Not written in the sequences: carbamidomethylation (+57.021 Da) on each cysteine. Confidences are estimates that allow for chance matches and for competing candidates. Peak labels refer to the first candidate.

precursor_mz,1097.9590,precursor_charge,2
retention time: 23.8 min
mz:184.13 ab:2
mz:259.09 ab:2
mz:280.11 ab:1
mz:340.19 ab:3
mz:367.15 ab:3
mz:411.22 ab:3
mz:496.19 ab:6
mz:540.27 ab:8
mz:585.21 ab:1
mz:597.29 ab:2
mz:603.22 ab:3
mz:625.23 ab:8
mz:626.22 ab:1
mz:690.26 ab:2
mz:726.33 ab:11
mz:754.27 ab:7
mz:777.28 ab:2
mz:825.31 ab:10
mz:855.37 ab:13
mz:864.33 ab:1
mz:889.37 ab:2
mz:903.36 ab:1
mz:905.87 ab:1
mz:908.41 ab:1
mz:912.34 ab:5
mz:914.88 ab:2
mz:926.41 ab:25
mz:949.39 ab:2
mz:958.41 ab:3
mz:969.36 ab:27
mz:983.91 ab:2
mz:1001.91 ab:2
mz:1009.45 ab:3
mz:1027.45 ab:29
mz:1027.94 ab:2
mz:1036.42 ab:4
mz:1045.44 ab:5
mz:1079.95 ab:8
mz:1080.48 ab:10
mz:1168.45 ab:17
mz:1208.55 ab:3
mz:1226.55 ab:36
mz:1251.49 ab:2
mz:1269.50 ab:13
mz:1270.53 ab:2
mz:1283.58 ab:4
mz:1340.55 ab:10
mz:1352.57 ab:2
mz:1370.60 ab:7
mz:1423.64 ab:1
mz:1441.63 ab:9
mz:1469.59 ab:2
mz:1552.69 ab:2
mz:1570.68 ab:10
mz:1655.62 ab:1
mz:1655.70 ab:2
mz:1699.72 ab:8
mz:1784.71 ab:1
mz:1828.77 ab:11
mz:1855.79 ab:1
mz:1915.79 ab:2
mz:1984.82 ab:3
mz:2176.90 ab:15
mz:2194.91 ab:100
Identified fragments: 259.09: internal-EE | 280.11: y3 | 340.19: b3 | 367.15: y4 | 411.22: b4 | 496.19: y5 | 540.27: b5 | 597.29: b6 | 625.23: y6 | 726.33: b7 | 754.27: y7 | 825.31: y8 | 855.37: b8 | 908.41: b9-H2O | 912.34: y9 | 926.41: b9 | 969.36: y10 | 1009.45: b10-H2O | 1027.45: b10 | 1080.48: b11-H2O | 1168.45: y12 | 1208.55: b12-H2O | 1226.55: b12 | 1251.49: y13-H2O | 1269.50: y13 | 1283.58: b13 | 1340.55: y14 | 1352.57: b14-H2O | 1370.60: b14 | 1423.64: b15-H2O | 1441.63: b15 | 1469.59: y15 | 1552.69: b16-H2O | 1570.68: b16 | 1655.62: y17 | 1699.72: b17 | 1784.71: y18 | 1828.77: b18 | 1915.79: b19 | 1984.82: b20-H2O | 2194.91: precursor
Best hit: PLEAEGEEATAQGSAEEESSSS, probability 0.99
Modifications: none | Theoretical neutral mass: 2193.9033 Da | Precursor mass error: +0.1 ppm | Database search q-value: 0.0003 | Order not fixed by the main ion series: P1-E3, A11-Q12

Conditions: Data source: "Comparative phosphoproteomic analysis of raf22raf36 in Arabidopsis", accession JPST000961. organism=Arabidopsis thaliana. Phosphopeptide-enriched protein digests from Arabidopsis plants analysed by LC-MS/MS on a TripleTOF 5600. The protease used was trypsin. Spectrometer: TripleTOF 5600.